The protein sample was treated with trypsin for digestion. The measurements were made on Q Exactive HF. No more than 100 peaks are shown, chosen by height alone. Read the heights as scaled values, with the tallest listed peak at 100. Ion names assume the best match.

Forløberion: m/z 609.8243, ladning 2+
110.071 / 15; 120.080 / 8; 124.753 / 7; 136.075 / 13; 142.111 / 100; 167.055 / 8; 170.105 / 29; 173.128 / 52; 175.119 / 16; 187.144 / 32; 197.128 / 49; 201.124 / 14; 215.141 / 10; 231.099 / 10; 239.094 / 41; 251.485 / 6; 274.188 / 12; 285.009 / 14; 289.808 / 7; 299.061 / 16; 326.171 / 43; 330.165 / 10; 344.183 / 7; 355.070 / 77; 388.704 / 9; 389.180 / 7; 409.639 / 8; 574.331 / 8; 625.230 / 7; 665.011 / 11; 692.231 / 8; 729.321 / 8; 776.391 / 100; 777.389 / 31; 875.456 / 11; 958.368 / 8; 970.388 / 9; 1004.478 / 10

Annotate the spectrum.
175.119 [y1 +R], 274.188 [y2 +V], 776.391 [y6], 388.704 [y6++], 875.456 [y7 +V], 215.141 [b2 +LT], 344.183 [b3 +E], 197.128 [b2-H2O], 326.171 [b3-H2O], 187.144 [a2], 330.165 [int(TEV)], 120.080 [immonium F], 777.389 [y6 isotope]

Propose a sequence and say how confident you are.
LTEVPFEEVR
Est. probability: 99%

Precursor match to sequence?
m/z calculated: 609.8219. Resulting error: +4.0 ppm.

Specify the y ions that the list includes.
y1, y2, y6 and y7.

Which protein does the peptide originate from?
Uncharacterized protein (PFDSM3638_00695, A0A5C0XMV9), residues 48 to 57.

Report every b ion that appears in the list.
b2 and b3.